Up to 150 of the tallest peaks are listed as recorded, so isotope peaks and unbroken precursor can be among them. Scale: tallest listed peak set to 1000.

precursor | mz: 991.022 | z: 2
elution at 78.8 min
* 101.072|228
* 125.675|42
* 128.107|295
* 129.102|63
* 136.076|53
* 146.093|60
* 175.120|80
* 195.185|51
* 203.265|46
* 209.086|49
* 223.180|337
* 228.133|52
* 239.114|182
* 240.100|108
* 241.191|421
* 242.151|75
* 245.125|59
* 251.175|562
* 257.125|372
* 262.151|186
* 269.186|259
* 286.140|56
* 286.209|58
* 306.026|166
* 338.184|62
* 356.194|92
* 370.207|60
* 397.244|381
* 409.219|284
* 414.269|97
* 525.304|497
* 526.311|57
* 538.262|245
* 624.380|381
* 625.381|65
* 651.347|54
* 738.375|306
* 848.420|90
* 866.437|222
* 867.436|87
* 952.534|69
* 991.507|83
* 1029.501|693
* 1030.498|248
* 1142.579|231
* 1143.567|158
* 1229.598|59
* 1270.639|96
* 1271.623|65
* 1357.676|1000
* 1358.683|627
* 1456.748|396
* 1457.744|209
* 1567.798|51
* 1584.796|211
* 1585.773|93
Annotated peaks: 175.12 is y1 +R | 262.15 is y2 +S | 409.22 is y3 +F | 538.26 is y4 +E | 651.35 is y5 +I | 738.38 is y6 +S | 866.44 is y7 +Q | 1029.50 is y8 +Y | 1142.58 is y9 +I | 1270.64 is y10 +Q | 1357.68 is y11 +S | 1456.75 is y12 +V | 1584.80 is y13 +Q | 269.19 is b2 +(ac)-LL | 397.24 is b3 +Q | 525.30 is b4 +Q | 624.38 is b5 +V | 952.53 is b8 +SQI | 245.13 is y2-NH3 | 848.42 is y7-H2O | 251.18 is b2-H2O | 128.11 is a1 | 241.19 is a2 | 228.13 is QV internal | 242.15 is LQ internal | 257.13 is QQ internal | 356.19 is QQV internal | 370.21 is LQQ internal | 101.07 is imm. Q | 136.08 is imm. Y | 526.31 is b4 isotope | 625.38 is b5 isotope | 867.44 is y7 isotope | 1030.50 is y8 isotope | 1358.68 is y11 isotope | 1457.74 is y12 isotope
Best hit: (ac)-LLQQVSQIYQSIEFSR [90%]
Mods: acetylation on the N-terminus
Monoisotopic mass: 1980.0316 Da
Protein match: Eukaryotic translation initiation factor 3 subunit A (EIF3A, Q14152)
Residues: 439-454
Stretches of unproven order: L1-L2

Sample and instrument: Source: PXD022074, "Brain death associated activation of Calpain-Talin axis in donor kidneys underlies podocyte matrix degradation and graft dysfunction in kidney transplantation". Source organism: Homo sapiens. Sample conditions: run type: fraction series; material: kidney cortex biopsy, pooled; fraction: gel slice 05. Digestion enzyme: trypsin. Which instrument? Q Exactive HF.